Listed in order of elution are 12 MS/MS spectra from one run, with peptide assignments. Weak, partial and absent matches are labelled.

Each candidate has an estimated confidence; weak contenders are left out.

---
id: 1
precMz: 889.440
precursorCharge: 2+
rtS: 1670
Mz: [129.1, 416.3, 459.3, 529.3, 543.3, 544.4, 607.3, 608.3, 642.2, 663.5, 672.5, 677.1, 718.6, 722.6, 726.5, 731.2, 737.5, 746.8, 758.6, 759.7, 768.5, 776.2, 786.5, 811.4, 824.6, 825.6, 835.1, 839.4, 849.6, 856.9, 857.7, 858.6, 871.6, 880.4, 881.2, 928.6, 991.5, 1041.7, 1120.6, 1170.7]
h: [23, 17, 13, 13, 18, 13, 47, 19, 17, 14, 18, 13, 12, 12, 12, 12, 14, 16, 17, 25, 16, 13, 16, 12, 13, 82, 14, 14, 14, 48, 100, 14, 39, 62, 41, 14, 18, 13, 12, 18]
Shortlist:
- TGQELKEAALEPSM[+15.9949]EK selected as M+1 99%
Elemental formula: C74H125N19O29S; Monoisotopic mass: 1775.8611 Da
Ion assignments:
857.7  b8
880.4  precursor-H2O++
607.3  y5
129.1  y1-H2O
608.3  y5 isotope
672.5  y12-H2O++
1170.7  b11
991.5  y9
416.3  b4
768.5  b7-H2O
786.5  b7
849.6  y7
928.6  b9
858.6  b8 isotope
1041.7  b10
529.3  b5
1120.6  y10

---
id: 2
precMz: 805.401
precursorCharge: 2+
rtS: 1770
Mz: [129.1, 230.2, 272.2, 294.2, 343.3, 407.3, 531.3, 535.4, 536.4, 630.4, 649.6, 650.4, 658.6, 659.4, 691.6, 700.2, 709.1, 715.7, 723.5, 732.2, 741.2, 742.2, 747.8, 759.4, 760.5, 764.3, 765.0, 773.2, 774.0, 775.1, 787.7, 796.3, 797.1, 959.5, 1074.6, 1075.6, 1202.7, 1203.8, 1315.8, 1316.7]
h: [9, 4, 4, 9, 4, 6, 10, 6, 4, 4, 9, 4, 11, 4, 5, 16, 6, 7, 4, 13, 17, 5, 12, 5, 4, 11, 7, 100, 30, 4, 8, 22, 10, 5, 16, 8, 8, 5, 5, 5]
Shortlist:
- DRGSDVESLDKLM[+15.9949]K selected as M+1 99%
Elemental formula: C65H113N19O26S; Monoisotopic mass: 1607.7825 Da
Ion assignments:
796.3  precursor-H2O++
1074.6  b10
732.2  b13++
747.8  y13++
658.6  b12++
531.3  b5
294.2  y2
649.6  b12-H2O++
129.1  y1-H2O
1075.6  b10 isotope
1202.7  b11
535.4  y4
407.3  y3
759.4  b7
959.5  b9
1316.7  b12 isotope
1315.8  b12
1203.8  b11 isotope
630.4  b6
650.4  y5
272.2  b2

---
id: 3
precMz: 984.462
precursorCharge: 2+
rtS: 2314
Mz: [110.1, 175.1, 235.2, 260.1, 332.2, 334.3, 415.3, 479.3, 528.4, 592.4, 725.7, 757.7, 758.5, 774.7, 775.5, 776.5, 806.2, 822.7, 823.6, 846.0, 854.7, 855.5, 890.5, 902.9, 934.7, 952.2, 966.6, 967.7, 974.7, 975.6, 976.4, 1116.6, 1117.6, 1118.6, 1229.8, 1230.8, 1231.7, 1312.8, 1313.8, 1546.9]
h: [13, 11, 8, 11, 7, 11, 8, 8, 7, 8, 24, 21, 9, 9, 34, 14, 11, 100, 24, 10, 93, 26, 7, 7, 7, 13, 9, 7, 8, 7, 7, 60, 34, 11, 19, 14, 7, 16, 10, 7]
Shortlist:
- VC[+57.0215]PPHM[+15.9949]LPEDGANLSSAR selected as M+1 99%
Elemental formula: C81H131N25O28S2; Monoisotopic mass: 1965.9037 Da
Ion assignments:
854.7  y16++
1116.6  y11
775.5  y8
1117.6  y11 isotope
757.7  y14++
1229.8  y12
1230.8  y12 isotope
776.5  y8 isotope
110.1  imm(H)
260.1  b2
175.1  y1
806.2  y15++
774.7  b14++
934.7  y17++
890.5  y9

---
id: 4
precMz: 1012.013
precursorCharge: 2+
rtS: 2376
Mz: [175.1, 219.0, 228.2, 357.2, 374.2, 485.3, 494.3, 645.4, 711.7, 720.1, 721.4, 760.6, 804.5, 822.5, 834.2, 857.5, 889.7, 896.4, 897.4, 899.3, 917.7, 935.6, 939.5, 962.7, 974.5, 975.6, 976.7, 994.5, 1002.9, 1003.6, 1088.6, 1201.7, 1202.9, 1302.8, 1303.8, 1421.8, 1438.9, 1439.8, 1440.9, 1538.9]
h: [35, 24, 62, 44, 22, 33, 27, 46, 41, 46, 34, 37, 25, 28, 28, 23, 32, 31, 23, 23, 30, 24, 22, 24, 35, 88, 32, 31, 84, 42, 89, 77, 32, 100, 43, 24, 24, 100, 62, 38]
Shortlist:
- VQEQVHTLLSQDQAQ[+0.9840]AAR 50%
- VQEQVHTLLSQDQ[+0.9840]AQAAR 45%
Same sequence; the site is what is uncertain.
Ion assignments, taking the likeliest candidate:
1439.8  y13
1302.8  y12
1088.6  y10
975.6  y9
1002.9  precursor-H2O++
1201.7  y11
1440.9  y13 isotope
228.2  b2
645.4  y6
357.2  b3
1303.8  y12 isotope
1538.9  y14
760.6  y7
175.1  y1
721.4  b6
485.3  b4
976.7  y9 isotope
889.7  b16++ or y16-H2O++
1202.9  y11 isotope
822.5  b7
834.2  y15++
804.5  b7-H2O
935.6  b8
1421.8  y13-H2O
962.7  y17++

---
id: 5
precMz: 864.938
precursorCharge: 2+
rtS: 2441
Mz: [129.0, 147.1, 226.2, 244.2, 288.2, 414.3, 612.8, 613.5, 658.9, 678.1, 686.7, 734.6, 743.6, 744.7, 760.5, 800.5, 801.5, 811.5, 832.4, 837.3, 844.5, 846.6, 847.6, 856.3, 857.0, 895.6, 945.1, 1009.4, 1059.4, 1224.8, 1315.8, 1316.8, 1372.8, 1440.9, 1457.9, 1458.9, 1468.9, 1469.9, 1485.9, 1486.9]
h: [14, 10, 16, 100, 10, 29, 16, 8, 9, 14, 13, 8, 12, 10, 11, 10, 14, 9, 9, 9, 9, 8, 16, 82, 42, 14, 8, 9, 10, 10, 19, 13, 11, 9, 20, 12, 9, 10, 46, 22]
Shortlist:
- QNFDVRPQSGAN[+0.9840]GLPK 95%
Elemental formula: C74H117N23O25; Monoisotopic mass: 1727.8591 Da
Ion assignments:
244.2  y2
856.3  precursor-H2O++
1485.9  b14
414.3  y4
1457.9  a14
1315.8  b12
226.2  b2-NH3
1316.8  b12 isotope
743.6  b6-NH3 or b14++
760.5  b6
1372.8  b13
147.1  y1
1224.8  y12
1469.9  y14-NH3
1468.9  b14-NH3 or y14-H2O

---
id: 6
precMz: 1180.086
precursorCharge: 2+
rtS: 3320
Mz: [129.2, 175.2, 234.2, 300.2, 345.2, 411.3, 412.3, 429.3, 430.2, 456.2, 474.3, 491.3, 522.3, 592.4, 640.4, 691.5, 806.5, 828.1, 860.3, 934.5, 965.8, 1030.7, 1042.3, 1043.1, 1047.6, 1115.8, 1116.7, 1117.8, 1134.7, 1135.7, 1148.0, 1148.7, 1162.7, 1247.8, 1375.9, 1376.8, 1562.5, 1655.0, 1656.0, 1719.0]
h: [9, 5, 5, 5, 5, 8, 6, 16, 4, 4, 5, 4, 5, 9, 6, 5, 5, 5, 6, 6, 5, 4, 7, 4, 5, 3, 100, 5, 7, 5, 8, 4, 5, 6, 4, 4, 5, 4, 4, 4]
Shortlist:
- GNKEPNPM[+15.9949]VQLSIQDVTQESK selected as M+1 99%
Elemental formula: C98H164N28O37S; Monoisotopic mass: 2357.1533 Da
Ion assignments:
429.3  b4
592.4  y5
129.2  y1-H2O
411.3  b4-H2O
1134.7  y10
860.3  y15++
640.4  b6
934.5  y8
1247.8  y11
806.5  y7
1135.7  y10 isotope
965.8  y17++
474.3  y4-NH3
300.2  b3
1047.6  y9
234.2  y2
691.5  y6
345.2  y3-H2O
491.3  y4
430.2  b4 isotope
1719.0  y15
1375.9  y12

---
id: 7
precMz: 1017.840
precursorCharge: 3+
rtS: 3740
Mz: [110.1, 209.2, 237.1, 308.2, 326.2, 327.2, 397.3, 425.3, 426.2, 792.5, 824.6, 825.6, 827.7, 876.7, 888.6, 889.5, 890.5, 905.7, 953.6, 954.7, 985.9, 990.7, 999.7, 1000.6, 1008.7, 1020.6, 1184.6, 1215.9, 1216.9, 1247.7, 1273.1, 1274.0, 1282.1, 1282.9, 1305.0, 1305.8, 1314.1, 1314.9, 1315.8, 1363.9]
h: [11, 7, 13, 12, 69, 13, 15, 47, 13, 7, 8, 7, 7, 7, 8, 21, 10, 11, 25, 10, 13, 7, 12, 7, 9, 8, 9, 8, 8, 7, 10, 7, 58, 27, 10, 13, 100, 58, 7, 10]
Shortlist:
- STHVPVGEDQVQHM[+15.9949]ELVQDLAQGFNKK selected as M+1 90%
Elemental formula: C131H208N38O44S; Monoisotopic mass: 3049.4927 Da
Ion assignments:
1314.1  y23++
326.2  b3
425.3  b4
426.2  b4 isotope
308.2  b3-H2O
905.7  y8
110.1  imm(H)
1305.0  y23-H2O++ or y23-NH3++
1215.9  y21++
888.6  y8-NH3 or b24+++
1020.6  y9
792.5  y7
1247.7  y11

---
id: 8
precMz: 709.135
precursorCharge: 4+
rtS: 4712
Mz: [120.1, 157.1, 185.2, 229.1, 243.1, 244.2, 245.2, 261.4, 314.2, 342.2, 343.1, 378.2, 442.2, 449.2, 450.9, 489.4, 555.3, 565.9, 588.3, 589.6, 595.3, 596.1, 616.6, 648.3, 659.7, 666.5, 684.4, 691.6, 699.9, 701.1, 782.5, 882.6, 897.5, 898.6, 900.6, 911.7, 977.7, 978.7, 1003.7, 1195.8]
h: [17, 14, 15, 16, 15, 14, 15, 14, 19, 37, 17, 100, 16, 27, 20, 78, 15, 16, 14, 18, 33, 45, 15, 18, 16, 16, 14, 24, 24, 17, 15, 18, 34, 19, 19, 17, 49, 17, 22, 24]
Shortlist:
- QTASVTLQAIAAQNAAVQAVN[+0.9840]AHSNILK 50%
- QTASVTLQAIAAQNAAVQAVNAHSN[+0.9840]ILK 10%
Same sequence; the site is what is uncertain.
Ion assignments, taking the likeliest candidate:
897.5  y8
1195.8  y11
450.9  b9++
898.6  y8 isotope
900.6  b9
882.6  b9-H2O
243.1  y2-NH3
782.5  y7
684.4  b7-NH3
588.3  b6

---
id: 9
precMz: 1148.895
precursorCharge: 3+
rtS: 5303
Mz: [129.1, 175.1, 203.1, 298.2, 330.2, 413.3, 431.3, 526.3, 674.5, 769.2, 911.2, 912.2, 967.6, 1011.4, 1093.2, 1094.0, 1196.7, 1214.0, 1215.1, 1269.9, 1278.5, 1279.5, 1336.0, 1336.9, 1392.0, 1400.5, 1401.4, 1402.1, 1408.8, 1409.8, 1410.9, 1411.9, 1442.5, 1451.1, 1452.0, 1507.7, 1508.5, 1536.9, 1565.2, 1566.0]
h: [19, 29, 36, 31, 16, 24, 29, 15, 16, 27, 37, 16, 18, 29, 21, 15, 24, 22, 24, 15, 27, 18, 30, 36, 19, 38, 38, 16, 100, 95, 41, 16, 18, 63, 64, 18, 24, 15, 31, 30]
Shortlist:
- TTIDLTEDENQYSIGN[+0.9840]LKPDTEYEVSLISR 50%
- TTIDLTEDEN[+0.9840]QYSIGNLKPDTEYEVSLISR 25%
- TTIDLTEDENQ[+0.9840]YSIGNLKPDTEYEVSLISR 5%
Same sequence; the site is what is uncertain.
Ion assignments, taking the likeliest candidate:
1408.8  y12
1409.8  y12 isotope
1451.1  y25++
1400.5  y24++
911.2  y16++
203.1  b2
1565.2  y27++
298.2  b3-H2O
1336.0  y23++
431.3  b4
175.1  y1
1011.4  y18++
769.2  y13++
1278.5  y22++
1196.7  y10
413.3  b4-H2O
1214.0  y21++
1093.2  y19++
1507.7  y26++
674.5  y6
1269.9  y22-H2O++
1536.9  y13
526.3  b5-H2O

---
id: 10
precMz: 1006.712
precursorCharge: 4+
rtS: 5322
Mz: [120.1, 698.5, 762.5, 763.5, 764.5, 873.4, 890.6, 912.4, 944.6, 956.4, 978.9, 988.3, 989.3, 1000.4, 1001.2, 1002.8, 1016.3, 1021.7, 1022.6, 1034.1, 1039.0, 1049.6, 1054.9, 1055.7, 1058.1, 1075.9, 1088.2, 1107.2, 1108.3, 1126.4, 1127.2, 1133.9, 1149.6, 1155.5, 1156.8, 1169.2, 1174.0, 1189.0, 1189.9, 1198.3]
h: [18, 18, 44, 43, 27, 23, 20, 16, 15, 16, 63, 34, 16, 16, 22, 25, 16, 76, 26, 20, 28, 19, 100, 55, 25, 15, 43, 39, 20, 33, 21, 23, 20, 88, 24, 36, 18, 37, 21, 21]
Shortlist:
- DDSNESDVVESLDEIYHTGTFAQIHEM[+15.9949]QDLGDKLR selected as M+1 75%
Ion assignments:
1054.9  y27+++
1021.7  y26+++
978.9  y25+++
1107.2  y19++
1189.0  y20++
988.3  y17++
1126.4  y29+++
1039.0  y18++
873.4  y22+++
1198.3  y31+++
120.1  imm(F)
944.6  y8

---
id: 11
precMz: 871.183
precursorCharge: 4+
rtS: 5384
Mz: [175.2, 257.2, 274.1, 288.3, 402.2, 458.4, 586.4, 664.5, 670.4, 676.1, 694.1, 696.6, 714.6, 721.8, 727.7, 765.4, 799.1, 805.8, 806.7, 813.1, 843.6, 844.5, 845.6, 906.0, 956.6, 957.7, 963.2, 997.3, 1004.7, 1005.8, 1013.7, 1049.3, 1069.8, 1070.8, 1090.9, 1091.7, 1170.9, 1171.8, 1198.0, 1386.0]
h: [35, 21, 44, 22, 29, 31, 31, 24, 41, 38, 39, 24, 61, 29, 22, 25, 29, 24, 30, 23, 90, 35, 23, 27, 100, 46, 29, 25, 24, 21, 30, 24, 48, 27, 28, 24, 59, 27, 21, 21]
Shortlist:
- LC[+57.0215]QPEGIHIC[+57.0215]DGTEAENTATLTLLEQQGLIR selected as M+1 85%
Elemental formula: C146H242N42O52S2; Monoisotopic mass: 3479.7025 Da
Ion assignments:
956.6  y8
843.6  y7
714.6  y6
1170.9  y10
1069.8  y9
957.7  y8 isotope
274.1  b2
844.5  y7 isotope
175.2  y1
586.4  y5
458.4  y4
1013.7  b18++
963.2  b17++
402.2  b3
1090.9  b20-H2O++ or b20-NH3++
1171.8  y10 isotope
1070.8  y9 isotope
906.0  b16++
1049.3  b19++
1004.7  b18-H2O++
805.8  b14++
288.3  y2
257.2  b2-NH3

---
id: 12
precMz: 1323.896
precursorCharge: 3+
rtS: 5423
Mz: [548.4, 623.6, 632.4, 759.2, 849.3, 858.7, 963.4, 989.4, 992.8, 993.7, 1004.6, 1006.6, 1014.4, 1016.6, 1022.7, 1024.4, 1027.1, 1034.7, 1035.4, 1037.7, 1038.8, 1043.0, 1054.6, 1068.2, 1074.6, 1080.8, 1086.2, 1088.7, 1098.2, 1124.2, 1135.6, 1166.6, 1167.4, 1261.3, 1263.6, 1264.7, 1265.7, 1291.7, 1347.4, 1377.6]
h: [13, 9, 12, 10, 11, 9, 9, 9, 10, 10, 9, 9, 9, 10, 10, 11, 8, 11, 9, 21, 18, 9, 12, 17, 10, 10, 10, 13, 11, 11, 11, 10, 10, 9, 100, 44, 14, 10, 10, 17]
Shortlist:
- DLIETC[+57.0215]C[+57.0215]AAGQQWAIDNDEC[+57.0215]LEIPESGTEDNVC[+57.0215]R selected as M+1 60%
Ion assignments:
1263.6  y11
1264.7  y11 isotope
1037.7  y9
548.4  y4
632.4  y11++
1034.7  b9
1016.6  b9-H2O
1166.6  y10
1022.7  b18-H2O++
963.4  b8
1006.6  a9

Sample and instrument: The digesting enzyme was trypsin. Note that the instrument was Orbitrap Eclipse. Fragments were measured at unit resolution, so match them within 0.5 m/z.